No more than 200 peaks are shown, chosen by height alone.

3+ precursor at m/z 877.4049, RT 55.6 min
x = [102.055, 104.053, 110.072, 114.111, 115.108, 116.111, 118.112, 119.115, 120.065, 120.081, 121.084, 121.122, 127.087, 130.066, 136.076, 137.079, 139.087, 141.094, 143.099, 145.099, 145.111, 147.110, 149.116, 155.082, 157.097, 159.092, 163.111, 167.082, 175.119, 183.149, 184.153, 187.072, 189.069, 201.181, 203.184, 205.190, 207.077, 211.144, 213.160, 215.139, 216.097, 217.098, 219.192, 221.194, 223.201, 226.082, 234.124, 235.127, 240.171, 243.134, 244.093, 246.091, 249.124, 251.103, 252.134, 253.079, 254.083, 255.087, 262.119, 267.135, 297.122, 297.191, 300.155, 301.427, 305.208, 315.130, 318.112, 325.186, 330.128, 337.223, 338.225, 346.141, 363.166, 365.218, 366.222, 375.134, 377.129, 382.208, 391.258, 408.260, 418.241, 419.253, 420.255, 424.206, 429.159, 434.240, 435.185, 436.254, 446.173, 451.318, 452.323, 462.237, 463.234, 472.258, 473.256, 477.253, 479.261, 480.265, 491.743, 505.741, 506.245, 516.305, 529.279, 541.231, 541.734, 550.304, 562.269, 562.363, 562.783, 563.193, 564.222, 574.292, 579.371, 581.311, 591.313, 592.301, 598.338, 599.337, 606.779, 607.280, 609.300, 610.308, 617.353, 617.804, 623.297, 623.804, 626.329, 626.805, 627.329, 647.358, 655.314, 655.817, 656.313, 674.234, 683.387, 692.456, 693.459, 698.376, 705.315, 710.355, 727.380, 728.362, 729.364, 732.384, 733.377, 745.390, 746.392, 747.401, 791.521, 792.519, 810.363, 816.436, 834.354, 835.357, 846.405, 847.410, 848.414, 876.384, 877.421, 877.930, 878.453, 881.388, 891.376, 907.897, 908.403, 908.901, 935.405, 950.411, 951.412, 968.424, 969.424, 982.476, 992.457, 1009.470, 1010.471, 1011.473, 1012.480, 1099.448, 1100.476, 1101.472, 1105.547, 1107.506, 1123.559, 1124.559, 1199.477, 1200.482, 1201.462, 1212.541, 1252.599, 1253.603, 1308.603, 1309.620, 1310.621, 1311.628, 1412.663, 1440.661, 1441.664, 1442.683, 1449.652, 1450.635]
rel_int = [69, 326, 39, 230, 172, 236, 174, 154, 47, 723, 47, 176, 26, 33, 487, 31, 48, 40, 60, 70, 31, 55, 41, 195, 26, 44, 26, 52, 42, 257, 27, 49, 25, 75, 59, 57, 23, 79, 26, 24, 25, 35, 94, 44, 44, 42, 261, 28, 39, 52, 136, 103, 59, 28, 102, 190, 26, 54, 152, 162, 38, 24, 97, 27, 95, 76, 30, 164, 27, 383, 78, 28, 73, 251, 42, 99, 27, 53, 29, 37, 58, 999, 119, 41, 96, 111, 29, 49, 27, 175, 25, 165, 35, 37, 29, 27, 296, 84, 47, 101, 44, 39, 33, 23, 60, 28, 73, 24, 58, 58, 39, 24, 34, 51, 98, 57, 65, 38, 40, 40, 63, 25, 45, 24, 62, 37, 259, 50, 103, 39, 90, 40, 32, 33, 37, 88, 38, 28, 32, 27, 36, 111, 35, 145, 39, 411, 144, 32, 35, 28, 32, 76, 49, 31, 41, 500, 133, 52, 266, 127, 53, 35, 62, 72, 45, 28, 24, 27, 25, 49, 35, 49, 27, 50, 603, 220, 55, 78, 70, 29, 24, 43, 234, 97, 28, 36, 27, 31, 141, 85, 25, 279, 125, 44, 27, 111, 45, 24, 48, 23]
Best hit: [iTRAQ8plex]-NPTDDYLEGMMNEAPGPINFT
ID confidence: very strong, 99%
Lower-ranked matches: none in contention
Modifications: an iTRAQ 8-plex tag on the N-terminus
Monoisotopic mass: 2629.1983 Da
Precursor error: -2.1 ppm
Explained intensity: 60%
Cleavages seen: 13 of 20
Protein: Putative myosin regulatory light chain 2 smooth muscle (C7M84_016912, A0A423SLL0)
Position in protein: 64-84
Peptide ends: one end was not made by the enzyme
Residues the ladder does not order: M11-A14, P15-G16, P17-N19, F20-T21
Assignments: y1-H2O+ at 102.055, imm(M) at 104.053, reporter ion at 114.111, reporter ion at 115.108, reporter ion at 116.111, reporter ion at 118.112, reporter ion at 119.115, reporter ion at 121.122, int. PG-CO at 127.087, imm(Y) at 136.076, imm(Y) 13C at 137.079, int. PG at 155.082, int. PI-CO at 183.149, int. PI-CO 13C at 184.153, int. EG at 187.072, int. GM at 189.069, int. PI at 211.144, int. LE-CO at 215.139, int. NE-CO at 216.097, int. NE-H2O at 226.082, int. NF-CO at 234.124, int. NF-CO 13C at 235.127, int. LE at 243.134, int. NE at 244.093, int. MN at 246.091, y2-H2O+ at 249.124, int. PGP at 252.134, int. NF at 262.119, y2+ at 267.135, int. NEA-H2O at 297.122, int. LEG at 300.155, int. NEA at 315.130, int. EGM at 318.112, int. PIN at 325.186, y3-H2O+ at 363.166, int. PGPI at 365.218, int. PGPI 13C at 366.222, int. MNE at 375.134, int. MMN at 377.129, int. GPIN at 382.208, a1+ at 391.258, b1+ at 419.253, b1+ 13C at 420.255, int. PTDD at 429.159, int. MNEA at 446.173, int. PINF at 472.258, int. PGPIN at 479.261, int. PGPIN 13C at 480.265, b2+ at 516.305, y5-NH3+ at 574.292, y5+ at 591.313, b3+ at 617.353, int. PGPINF at 626.329, int. PGPINF 13C at 627.329, y7-H2O+ at 727.380, y7-NH3+ at 728.362, y7-NH3+ 13C at 729.364, b4+ at 732.384, y7+ at 745.390, y7+ 13C at 746.392, y7+ 13C2 at 747.401, b5+ at 847.410, b5+ 13C at 848.414, a6+ at 982.476, b6-H2O+ at 992.457, b6+ at 1010.471, b6+ 13C at 1011.473, b6+ 13C2 at 1012.480, b7-H2O+ at 1105.547, b7+ at 1123.559, b7+ 13C at 1124.559, b8+ at 1252.599, b8+ 13C at 1253.603, b9+ at 1309.620, b9+ 13C at 1310.621, b9+ 13C2 at 1311.628, a10+ at 1412.663, b10+ at 1440.661, b10+ 13C at 1441.664

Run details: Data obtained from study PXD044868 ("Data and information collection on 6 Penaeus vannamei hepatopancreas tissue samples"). The analysed material came from Penaeus vannamei. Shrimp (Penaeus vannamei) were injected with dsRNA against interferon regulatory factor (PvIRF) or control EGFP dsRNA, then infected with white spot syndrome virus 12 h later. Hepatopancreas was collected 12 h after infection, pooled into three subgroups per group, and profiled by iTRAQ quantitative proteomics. Sample details: material: hepatopancreas; treatment: white spot syndrome virus infection; time: 12 h post infection. The protease here was trypsin. MS/MS acquired on Q Exactive HF.